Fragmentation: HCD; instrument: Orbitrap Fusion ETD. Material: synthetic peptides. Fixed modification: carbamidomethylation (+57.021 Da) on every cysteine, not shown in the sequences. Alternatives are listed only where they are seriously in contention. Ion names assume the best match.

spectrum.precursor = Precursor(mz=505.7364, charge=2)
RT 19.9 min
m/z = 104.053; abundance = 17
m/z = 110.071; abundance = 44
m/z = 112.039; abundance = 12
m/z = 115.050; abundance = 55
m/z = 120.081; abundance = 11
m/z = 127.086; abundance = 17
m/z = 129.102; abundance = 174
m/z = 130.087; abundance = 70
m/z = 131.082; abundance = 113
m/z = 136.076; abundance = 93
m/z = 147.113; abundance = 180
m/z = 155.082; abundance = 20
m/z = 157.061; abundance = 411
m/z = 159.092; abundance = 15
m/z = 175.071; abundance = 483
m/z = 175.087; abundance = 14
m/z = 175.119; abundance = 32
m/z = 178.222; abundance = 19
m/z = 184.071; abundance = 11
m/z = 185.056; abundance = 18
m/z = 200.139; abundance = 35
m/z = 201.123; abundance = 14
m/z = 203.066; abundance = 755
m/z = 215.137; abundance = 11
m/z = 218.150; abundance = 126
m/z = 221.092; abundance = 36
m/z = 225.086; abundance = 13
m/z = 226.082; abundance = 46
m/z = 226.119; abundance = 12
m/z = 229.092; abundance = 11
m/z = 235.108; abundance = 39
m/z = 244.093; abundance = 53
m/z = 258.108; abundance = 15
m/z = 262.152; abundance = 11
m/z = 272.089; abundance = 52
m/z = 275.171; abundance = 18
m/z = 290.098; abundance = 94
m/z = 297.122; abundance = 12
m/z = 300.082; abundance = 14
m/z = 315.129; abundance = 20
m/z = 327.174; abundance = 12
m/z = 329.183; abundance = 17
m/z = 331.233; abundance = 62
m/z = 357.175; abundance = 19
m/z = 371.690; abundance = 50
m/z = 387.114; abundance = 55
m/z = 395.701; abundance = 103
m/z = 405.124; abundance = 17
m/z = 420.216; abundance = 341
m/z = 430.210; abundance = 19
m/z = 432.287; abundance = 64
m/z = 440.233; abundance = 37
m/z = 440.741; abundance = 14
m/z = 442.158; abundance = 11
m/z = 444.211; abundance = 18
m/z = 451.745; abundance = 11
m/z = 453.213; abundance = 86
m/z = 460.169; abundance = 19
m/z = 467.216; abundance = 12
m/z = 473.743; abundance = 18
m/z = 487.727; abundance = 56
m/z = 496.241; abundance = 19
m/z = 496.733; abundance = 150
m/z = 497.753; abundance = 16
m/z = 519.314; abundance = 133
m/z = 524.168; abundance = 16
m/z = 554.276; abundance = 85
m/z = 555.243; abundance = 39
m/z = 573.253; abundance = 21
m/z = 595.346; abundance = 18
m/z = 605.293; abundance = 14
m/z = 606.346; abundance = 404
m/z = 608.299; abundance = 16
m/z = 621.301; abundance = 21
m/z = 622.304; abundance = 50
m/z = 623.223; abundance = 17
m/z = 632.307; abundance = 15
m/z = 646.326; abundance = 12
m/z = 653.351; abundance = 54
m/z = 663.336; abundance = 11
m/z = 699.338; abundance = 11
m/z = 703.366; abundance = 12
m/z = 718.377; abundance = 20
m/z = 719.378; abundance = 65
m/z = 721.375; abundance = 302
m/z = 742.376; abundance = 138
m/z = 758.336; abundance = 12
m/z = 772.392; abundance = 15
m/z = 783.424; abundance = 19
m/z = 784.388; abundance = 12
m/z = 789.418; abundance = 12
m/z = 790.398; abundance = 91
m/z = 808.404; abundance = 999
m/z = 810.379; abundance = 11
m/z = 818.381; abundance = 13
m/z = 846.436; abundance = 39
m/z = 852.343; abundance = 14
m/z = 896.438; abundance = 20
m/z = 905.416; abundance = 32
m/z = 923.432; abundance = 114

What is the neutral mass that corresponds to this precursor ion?
Neutral mass: 1009.458 Da; formula: (m/z − 1.00728) × 2.

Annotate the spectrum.
y8 808.404, b2 203.066, a2 175.071, y6 606.346, y7 721.375, y1 147.113, y1-18 129.102, precursor-18^2 496.733, y5 519.314, y2 218.150, y9 923.432, y8-18^2 395.701, b3 290.098, y8-18 790.398, y9-18^2 453.213, y1-17 130.087, y3 331.233, b4-18 387.114, b3-18 272.089, y2-18 200.139, y9-18 905.416, b2-18 185.056, b4 405.124, y2-17 201.123, y7-18 703.366, internal TL 215.137

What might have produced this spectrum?
SDSDSSTLAK (0.99)

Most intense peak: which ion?
m/z 808.404 is due to y8, that is, the last 8 residues (SDSSTLAK), charge 1+.

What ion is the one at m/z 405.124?
Ion: b4. m/z: 405.124. Corresponds to the first 4 residues (SDSD), charge 1+.